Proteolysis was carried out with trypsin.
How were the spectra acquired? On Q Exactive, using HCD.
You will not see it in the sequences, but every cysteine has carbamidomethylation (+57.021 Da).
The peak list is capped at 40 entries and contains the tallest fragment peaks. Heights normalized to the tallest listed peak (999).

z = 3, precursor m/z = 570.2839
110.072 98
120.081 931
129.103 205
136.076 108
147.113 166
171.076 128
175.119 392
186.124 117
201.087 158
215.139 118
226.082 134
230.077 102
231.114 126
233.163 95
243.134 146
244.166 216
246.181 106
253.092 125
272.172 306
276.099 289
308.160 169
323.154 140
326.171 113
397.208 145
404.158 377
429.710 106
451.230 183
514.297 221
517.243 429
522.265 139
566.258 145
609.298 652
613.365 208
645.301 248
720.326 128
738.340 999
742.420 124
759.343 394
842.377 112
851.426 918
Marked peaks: 175.119 (y1); 451.230 (y3); 522.265 (y4); 609.298 (y5); 738.340 (y6); 851.426 (y7); 276.099 (b2); 404.158 (b3); 517.243 (b4); 645.301 (b5); 759.343 (b6); 720.326 (y6-H2O); 215.139 (internal-IE-CO); 243.134 (internal-IE); 120.081 (imm. F)
Best hit: M(ox)QQLQNVIESAFER (prob. 0.99)
PTMs: oxidation on M1
Theoretical neutral mass: 1707.8250 Da
Bond coverage: 11 of 13
Precursor neutral mass: 1707.830 Da
Residues whose order the peaks leave open: M1-Q2, F12-E13